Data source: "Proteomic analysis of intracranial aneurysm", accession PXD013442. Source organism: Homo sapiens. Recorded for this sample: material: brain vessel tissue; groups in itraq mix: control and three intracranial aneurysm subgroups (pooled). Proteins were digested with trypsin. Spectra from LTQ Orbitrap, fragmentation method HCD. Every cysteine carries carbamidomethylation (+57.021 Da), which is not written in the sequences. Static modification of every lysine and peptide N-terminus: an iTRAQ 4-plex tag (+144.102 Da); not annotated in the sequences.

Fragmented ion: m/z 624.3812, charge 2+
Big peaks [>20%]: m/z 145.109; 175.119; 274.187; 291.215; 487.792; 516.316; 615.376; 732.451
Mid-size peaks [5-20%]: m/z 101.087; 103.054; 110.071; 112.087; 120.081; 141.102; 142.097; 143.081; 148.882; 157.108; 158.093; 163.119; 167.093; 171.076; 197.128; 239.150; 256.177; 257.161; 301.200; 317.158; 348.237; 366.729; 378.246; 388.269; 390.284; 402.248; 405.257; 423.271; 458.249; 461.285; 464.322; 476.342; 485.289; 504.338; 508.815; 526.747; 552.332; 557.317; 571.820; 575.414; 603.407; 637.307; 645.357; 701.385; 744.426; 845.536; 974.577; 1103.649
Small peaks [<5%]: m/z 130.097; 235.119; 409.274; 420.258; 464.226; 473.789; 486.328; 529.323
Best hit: SKVELEVR
Reliability: almost certain
Mods: only the fixed ones; Monoisotopic mass: 1246.7489 Da; Taxon: Homo sapiens; Residues the ladder does not order: none
Interpreted peaks: 175.12 y(1); 274.19 y(2); 516.32 y(4); 645.36 y(5); 744.43 y(6); 508.82 y(7)++; 504.34 b(2); 603.41 b(3); 732.45 b(4); 366.73 b(4)++; 845.54 b(5); 423.27 b(5)++; 974.58 b(6); 487.79 b(6)++; 157.11 y(1)-H2O; 158.09 y(1)-NH3; 256.18 y(2)-H2O; 257.16 y(2)-NH3; 486.33 b(2)-H2O; 476.34 a(2); 575.41 a(3); 615.38 parent-H2O++; 112.09 immonium R-NH3; 145.11 intact tag